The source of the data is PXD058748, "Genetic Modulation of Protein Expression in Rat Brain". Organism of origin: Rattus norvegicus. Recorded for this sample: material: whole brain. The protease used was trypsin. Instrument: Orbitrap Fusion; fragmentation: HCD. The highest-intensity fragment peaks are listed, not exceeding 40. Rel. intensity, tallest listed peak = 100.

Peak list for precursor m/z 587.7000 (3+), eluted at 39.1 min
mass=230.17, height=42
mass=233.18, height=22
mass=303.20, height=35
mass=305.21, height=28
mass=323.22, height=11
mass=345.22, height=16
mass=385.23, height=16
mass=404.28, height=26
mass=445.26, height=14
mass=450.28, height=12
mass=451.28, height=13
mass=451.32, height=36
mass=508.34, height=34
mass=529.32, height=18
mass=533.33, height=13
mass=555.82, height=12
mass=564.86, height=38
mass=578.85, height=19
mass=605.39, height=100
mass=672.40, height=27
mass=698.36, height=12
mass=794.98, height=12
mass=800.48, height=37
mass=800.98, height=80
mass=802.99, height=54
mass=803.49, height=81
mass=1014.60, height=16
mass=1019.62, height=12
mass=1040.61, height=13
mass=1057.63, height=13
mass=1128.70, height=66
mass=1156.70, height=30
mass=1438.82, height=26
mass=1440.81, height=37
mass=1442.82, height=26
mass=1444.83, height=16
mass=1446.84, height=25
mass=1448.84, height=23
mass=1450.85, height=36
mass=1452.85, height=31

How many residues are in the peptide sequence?
Residue count: 11.

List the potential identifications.
[TMTpro]-VERPLTGVPGK[TMTpro]
Estimated confidence: near certain, 99%

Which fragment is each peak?
303.20,y3++
305.21,cleaved tag
345.22,b3++
385.23,b4-NH3++
404.28,b1
451.32,y1
508.34,y2
529.32,b7++
533.33,b2
578.85,b8++
605.39,y3
672.40,b3-NH3
1040.61,b7-NH3
1057.63,b7
1128.70,a8
1156.70,b8

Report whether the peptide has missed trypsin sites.
Missed cleavages: none.

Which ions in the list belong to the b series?
b1, b2, b3, b7 and b8.